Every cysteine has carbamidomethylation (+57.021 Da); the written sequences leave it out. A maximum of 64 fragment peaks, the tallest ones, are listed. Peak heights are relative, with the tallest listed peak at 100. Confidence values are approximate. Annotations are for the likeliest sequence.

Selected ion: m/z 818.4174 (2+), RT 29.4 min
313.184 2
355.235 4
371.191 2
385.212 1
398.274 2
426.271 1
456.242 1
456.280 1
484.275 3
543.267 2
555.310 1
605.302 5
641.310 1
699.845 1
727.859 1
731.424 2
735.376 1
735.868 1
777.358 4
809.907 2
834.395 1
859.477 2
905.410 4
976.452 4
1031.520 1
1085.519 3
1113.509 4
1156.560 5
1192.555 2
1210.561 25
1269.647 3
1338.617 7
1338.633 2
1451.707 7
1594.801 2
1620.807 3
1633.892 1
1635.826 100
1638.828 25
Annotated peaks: y5 = 605.30, y7 +GD = 777.36, y8 +Q = 905.41, y9 +A = 976.45, y10 +H = 1113.51, y11 +P = 1210.56, y12++ +A = 641.31, y13 +G = 1338.62, y14 +I = 1451.71, b4 = 355.24, b5 +A = 426.27, b8 +PHA = 731.42, b9 +Q = 859.48, b11 +GD = 1031.52, y11-H2O = 1192.56, a5 = 398.27, prec-NH3++ = 809.91, prec = 1635.83
Match: ALIGAPHAQGDGEMLR, 0.99
Intensity explained: 74% | Bonds covered: 9 of 15 | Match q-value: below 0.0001 | Organism: Caulobacter vibrioides | Order not fixed by the main ion series: A1-L2, G10-D11, G12-R16

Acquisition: The analysed material came from Caulobacter vibrioides NA1000. Experimental condition: strain: NA1000; material: whole cells. The proteins had been digested by trypsin. Instrument for these spectra: timsTOF Pro.